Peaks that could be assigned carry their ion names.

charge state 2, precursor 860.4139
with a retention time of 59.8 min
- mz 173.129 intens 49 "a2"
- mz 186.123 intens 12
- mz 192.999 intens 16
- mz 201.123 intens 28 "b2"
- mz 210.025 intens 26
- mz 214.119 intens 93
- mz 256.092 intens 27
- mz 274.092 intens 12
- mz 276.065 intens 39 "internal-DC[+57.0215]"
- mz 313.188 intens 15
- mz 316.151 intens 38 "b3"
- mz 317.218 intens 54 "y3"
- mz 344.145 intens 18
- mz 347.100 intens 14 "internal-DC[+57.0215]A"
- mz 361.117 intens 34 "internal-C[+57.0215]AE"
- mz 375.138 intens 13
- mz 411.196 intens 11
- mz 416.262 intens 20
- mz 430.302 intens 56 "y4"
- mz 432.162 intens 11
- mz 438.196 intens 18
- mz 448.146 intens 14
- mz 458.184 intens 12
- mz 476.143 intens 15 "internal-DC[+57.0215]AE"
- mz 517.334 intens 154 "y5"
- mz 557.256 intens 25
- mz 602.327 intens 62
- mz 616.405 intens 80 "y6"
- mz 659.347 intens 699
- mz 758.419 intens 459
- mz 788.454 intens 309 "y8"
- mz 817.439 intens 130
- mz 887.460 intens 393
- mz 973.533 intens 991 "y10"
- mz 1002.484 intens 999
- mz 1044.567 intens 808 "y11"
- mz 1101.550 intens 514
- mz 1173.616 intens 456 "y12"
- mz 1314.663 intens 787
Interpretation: TVDC[+57.0215]AEAGQGDVSIGIK, probability 99%
Formula: C70H118N20O28S
Explained intensity: 42%
Protein match: Filamin-A (FLNA, P21333)
Location: 793-809
Organism: Homo sapiens
Cleavage: one end was not made by the enzyme
Residues whose order the peaks leave open: T1-V2, C4-A5, G8-Q9, G10-D11, G15-K17

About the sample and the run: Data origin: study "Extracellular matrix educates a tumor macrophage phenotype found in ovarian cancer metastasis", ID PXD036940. Material from Homo sapiens was analysed. Sample conditions: clinical group: ovarian cancer metastasis; extract: ECM enrichment, urea solubilization, trypsin digest. Proteins were proteolysed with trypsin. MS instrument: Q Exactive.